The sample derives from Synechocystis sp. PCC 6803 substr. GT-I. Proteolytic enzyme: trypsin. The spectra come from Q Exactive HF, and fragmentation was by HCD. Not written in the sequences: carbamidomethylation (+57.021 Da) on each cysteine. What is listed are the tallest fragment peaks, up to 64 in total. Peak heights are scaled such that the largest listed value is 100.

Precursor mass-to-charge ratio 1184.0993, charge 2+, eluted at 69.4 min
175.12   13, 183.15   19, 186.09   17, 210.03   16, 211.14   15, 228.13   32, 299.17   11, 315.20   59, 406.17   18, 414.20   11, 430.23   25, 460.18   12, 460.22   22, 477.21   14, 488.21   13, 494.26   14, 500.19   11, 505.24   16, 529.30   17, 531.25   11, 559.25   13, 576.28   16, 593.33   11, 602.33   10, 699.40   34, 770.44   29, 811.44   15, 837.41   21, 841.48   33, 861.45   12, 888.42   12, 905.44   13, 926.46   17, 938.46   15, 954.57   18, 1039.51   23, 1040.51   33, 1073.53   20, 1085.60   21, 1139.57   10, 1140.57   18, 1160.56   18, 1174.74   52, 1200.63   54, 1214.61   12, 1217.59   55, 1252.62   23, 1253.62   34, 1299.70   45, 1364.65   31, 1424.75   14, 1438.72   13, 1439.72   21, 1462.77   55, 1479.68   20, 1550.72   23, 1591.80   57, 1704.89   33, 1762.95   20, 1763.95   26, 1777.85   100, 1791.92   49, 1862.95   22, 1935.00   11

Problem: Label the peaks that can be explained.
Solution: y3 315.20, y15 1591.80, y14 1462.77, y12 1200.63, y17 1791.92, y13 1299.70, y7 699.40, y16 1704.89, y9 841.48, y8 770.44, y4 430.23, y18 1862.95, y11 1085.60, y10 954.57, GYNA internal 406.17, y5 529.30, NA internal 186.09, b5 505.24, b6 576.28, b6-NH3 559.25, b5-NH3 488.21, b9 905.44, b9-NH3 888.42

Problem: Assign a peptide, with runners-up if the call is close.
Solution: VGYNAASLEYVDMLAAGIVDPAK
Conf.: high

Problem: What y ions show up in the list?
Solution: y3, y4, y5, y7, y8, y9, y10, y11, y12, y13, y14, y15, y16, y17 and y18.

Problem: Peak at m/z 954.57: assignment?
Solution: Ion: y10. m/z: 954.57. Corresponds to the last 10 residues (LAAGIVDPAK), charge 1+.

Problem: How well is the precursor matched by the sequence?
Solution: A theoretical m/z of 1184.0987 puts the error at +0.5 ppm.

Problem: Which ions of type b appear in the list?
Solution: b5, b6 and b9.